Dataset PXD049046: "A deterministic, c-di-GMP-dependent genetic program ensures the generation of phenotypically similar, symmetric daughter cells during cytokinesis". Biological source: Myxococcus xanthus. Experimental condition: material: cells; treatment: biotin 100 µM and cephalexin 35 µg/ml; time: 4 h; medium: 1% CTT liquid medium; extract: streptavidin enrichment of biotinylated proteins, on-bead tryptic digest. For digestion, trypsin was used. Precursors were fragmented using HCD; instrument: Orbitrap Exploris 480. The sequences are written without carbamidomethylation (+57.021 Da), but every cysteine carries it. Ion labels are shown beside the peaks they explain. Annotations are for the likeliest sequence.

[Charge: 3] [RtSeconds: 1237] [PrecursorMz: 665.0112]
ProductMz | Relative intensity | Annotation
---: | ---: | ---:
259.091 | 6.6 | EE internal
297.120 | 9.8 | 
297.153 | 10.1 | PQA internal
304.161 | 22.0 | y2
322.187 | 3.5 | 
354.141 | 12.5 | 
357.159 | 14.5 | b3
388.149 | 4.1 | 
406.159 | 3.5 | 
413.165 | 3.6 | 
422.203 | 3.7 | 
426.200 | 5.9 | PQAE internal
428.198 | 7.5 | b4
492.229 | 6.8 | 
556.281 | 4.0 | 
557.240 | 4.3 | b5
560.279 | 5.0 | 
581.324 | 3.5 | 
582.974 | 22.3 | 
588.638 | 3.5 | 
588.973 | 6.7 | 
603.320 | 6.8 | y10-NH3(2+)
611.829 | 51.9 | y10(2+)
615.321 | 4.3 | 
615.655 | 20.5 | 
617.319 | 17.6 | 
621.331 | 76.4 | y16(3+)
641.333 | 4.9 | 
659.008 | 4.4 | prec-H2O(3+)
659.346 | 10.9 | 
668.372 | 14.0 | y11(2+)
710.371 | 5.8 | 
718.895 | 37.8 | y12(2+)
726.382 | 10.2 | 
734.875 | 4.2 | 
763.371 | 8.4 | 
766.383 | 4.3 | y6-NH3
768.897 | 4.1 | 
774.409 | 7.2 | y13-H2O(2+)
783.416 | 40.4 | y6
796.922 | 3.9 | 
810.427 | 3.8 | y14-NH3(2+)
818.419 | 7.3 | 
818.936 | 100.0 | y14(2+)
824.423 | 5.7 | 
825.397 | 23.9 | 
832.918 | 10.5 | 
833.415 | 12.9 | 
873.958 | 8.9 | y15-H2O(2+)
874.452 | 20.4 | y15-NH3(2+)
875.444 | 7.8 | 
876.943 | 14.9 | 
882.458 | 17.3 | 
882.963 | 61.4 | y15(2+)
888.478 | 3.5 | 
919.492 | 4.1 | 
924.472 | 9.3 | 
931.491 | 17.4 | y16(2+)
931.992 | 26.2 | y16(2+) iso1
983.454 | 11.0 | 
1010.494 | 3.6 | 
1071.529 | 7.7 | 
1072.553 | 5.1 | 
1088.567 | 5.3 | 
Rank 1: MPQAETLPQITPRPEER, confident
Mods: none | Calculated monoisotopic mass: 1992.0099 Da | Precursor error: +1.0 ppm | Explained intensity: 62% | Bonds covered: 9 of 16 | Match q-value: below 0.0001 | Order not shown by the fragments: P8-T11, P12-E15, E16-R17